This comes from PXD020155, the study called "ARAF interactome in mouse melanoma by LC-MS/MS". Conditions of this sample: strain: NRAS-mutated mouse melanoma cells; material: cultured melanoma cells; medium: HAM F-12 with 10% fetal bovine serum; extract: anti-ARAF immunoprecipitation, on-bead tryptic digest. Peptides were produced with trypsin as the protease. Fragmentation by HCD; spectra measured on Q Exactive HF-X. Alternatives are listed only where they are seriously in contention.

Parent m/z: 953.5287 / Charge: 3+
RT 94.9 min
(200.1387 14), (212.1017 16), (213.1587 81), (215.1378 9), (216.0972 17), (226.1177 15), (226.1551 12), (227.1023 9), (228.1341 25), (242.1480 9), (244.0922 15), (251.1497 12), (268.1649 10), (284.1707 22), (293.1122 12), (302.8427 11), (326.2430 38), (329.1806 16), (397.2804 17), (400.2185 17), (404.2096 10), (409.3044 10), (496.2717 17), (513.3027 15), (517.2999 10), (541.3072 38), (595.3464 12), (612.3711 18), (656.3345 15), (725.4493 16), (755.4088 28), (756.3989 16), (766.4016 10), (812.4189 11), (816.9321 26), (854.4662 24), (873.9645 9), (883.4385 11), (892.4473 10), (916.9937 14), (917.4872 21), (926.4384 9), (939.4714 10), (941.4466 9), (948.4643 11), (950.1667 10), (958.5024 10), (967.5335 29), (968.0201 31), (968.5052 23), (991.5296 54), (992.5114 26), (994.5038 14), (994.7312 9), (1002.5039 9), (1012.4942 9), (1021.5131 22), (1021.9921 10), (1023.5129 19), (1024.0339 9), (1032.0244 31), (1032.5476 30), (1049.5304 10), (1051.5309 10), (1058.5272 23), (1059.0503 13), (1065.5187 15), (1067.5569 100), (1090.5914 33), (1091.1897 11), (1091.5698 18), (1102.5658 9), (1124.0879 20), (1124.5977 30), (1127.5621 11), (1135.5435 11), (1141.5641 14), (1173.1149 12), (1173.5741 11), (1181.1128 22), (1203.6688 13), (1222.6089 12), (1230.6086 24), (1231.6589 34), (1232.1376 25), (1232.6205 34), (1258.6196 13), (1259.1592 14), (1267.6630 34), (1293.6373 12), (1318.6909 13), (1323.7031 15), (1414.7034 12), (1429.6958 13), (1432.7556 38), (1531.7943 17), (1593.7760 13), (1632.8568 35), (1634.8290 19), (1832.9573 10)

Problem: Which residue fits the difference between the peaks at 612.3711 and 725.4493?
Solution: The match is leucine or isoleucine (L/I): gap 113.0782, residue mass 113.0841.

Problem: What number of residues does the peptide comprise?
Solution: A total of 27 residues.

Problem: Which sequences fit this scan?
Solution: IVLATNIAETSITVNDIVHVVDSGLHK, probability 99%

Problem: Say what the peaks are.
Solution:
200.1387 internal-NI-CO
213.1587 b2
215.1378 internal-IT
216.0972 internal-TN
228.1341 internal-NI
251.1497 internal-LH
284.1707 y2
326.2430 b3
329.1806 internal-TNI
397.2804 b4
400.2185 internal-LATN
496.2717 y9^2
541.3072 y5
595.3464 b6-NH3
612.3711 b6
656.3345 y6
725.4493 b7
755.4088 y7
766.4016 y14^2
816.9321 y15^2
854.4662 y8
916.9937 y17^2
917.4872 y17^2+i
958.5024 y18-H2O^2
967.5335 y18^2
991.5296 y9
1023.5129 y19-NH3^2
1032.0244 y19^2
1059.0503 y20-NH3^2
1067.5569 y20^2
1090.5914 y10
1124.0879 y21^2
1124.5977 y21^2+i
1181.1128 y22^2
1203.6688 y11
1231.6589 b24^2
1318.6909 y12
1323.7031 y25^2
1432.7556 y13
1531.7943 y14
1632.8568 y15
1832.9573 y17

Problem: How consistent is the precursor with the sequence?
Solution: That is an error of +3.3 ppm, since the calculated m/z is 953.5256.

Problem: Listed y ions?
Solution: y2, y5, y6, y7, y8, y9, y10, y11, y12, y13, y14, y15, y17, y18, y19, y20, y21, y22 and y25.

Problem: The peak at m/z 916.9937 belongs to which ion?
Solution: The annotation at m/z 916.9937 is y17^2, which stands for the last 17 residues (SITVNDIVHVVDSGLHK), charge 2+.